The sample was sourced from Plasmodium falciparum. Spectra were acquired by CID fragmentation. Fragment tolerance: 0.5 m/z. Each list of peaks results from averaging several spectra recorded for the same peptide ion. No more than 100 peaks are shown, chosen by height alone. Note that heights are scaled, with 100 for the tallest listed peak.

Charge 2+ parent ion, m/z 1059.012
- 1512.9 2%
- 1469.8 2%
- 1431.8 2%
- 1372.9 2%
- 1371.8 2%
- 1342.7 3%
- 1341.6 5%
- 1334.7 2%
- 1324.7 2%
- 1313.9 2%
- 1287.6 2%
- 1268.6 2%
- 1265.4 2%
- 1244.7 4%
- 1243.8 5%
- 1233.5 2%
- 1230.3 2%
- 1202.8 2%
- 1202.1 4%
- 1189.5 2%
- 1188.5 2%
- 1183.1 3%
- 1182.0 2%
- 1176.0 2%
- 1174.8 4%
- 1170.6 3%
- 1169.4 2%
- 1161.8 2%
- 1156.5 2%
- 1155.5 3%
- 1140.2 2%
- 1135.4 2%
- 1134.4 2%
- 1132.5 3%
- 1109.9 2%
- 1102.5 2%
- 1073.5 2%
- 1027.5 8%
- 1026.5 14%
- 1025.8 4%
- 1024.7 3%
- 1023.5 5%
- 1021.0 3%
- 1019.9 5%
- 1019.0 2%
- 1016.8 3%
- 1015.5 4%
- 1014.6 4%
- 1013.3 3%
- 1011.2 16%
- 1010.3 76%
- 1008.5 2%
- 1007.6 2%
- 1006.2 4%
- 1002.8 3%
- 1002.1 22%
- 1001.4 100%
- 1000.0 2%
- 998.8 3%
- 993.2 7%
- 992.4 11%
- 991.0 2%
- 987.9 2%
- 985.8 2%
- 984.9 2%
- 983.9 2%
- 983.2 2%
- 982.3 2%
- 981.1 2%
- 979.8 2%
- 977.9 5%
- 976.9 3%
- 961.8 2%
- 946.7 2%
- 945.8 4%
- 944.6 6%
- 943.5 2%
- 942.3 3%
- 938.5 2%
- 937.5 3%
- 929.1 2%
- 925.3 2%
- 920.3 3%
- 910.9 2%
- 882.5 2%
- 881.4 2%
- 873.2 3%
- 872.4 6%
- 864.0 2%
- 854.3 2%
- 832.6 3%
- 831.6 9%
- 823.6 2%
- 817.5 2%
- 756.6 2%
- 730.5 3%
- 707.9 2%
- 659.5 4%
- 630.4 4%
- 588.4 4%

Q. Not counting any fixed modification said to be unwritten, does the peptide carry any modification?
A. Yes, it bears phosphorylation on S7.

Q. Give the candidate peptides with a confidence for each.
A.
1) ENIQYKS(+79.97)DDITAASQIIK [near certain]

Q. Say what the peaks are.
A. 588.4 is y5; 630.4 is b5-H2O; 659.5 is y6; 730.5 is y7; 831.6 is y8; 832.6 is y8 iso1; 944.6 is y9; 1010.3 is p-H3PO4^2; 1155.5 is b9-H2O; 1174.8 is y11; 1243.8 is y12-H3PO4; 1244.7 is y12-H3PO4 iso1; 1341.6 is y12; 1342.7 is y12 iso1; 1371.8 is y13-H3PO4; 1372.9 is y13-H3PO4 iso1; 1431.8 is b13-H3PO4

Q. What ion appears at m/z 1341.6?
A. m/z 1341.6 = y12; the last 12 residues (SDDITAASQIIK), charge 1+.

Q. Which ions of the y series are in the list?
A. y5, y6, y7, y8, y9, y11 and y12.